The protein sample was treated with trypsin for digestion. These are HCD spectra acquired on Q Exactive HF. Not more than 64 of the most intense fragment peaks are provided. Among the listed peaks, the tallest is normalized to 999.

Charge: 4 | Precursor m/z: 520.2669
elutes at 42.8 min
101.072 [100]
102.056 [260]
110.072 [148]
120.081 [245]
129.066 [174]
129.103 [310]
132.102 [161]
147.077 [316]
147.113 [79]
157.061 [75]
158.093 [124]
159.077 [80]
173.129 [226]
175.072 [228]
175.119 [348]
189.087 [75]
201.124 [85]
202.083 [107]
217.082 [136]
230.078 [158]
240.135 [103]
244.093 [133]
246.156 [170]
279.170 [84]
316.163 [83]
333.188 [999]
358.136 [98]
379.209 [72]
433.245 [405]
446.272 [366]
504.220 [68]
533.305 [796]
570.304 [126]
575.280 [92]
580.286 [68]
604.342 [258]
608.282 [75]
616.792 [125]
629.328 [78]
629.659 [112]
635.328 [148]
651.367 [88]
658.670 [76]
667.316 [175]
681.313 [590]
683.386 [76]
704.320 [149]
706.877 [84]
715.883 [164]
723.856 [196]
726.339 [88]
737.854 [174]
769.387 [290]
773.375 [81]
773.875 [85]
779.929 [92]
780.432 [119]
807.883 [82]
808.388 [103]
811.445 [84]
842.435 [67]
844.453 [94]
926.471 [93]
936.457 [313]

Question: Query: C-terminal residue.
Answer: The residue is arginine (R).

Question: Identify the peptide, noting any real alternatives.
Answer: SSSEEKEALRDEIASLSAR
Posterior probability: 99%

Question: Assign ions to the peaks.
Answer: 333.188: y3, 533.305: y5, 681.313: b12^2, 446.272: y4, 175.119: y1, 147.077: a2, 102.056: immonium E, 604.342: y6, 175.072: b2, 173.129: SL-CO internal, 737.854: b13^2, 246.156: y2, 715.883: y13^2, 635.328: y17^3, 217.082: SE internal, 244.093: b3-H2O, 616.792: b11^2, 158.093: y1-NH3, 780.432: y14^2 isotope, 808.388: b15-H2O^2 isotope, 844.453: y15^2, 779.929: y14^2, 651.367: y12^2, 201.124: SL internal, 773.875: b14^2 isotope, 706.877: y13-H2O^2, 316.163: y3-NH3, 807.883: b15-H2O^2, 773.375: b14^2, 159.077: AS internal, 608.282: b11-NH3^2, 157.061: b2-H2O, 189.087: SE-CO internal

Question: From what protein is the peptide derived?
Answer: Major antigen-like (LOC116302485, A0A6P8ILG1, Actinia tenebrosa), residues 206 to 224.